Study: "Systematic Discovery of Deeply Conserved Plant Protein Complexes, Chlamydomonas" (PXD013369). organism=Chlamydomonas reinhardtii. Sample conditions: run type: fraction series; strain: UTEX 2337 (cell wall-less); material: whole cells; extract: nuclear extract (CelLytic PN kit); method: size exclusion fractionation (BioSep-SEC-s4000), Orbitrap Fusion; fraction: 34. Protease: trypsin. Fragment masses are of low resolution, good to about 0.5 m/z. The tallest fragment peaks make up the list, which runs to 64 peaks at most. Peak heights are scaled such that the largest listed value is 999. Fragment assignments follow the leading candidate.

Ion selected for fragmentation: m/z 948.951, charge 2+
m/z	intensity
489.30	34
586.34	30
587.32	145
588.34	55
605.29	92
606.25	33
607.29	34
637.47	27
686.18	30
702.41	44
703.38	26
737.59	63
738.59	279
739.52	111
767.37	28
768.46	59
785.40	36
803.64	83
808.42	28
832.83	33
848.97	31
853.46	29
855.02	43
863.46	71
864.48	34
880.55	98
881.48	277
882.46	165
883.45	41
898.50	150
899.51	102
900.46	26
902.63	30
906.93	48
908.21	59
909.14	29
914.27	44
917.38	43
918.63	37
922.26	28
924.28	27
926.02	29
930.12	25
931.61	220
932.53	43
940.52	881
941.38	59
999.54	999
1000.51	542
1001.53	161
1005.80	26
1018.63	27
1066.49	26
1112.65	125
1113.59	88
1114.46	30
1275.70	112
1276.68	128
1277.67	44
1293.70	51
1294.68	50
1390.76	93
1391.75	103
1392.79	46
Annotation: y6 at 587.32 | y7 at 702.41 | y9 at 902.63 | y10 at 999.54 | y11 at 1112.65 | y12 at 1275.70 | y13 at 1390.76 | y15++ at 803.64 | b6 at 785.40 | b7 at 898.50 | b9 at 1066.49 | b4-H2O at 489.30 | b5-NH3 at 605.29 | b6-H2O at 767.37 | b6-NH3 at 768.46 | b7-H2O at 880.55 | b7-NH3 at 881.48 | b11-NH3 at 1293.70 | y6 M+1 at 588.34 | b5-NH3 M+1 at 606.25 | y7 M+1 at 703.38 | b7-NH3 M+1 at 882.46 | b7 M+1 at 899.51 | y10 M+1 at 1000.51 | y11 M+1 at 1113.59 | b11-NH3 M+1 at 1294.68
Possible peptides:
* QYSKDYIPAEDAAQAAR (prob. 99%)
Chemical formula: C82H125N23O29
Calculated monoisotopic mass: 1895.9014 Da
Intensity explained: 54%
Protein match: TNase-like domain-containing protein (CHLRE_01g048150v5, A0A2K3E7W0)
Residues: 168-184
Observed mass: 1895.887 Da
Residues the ladder does not order: Q1-Y2, S3-K4, A12-R17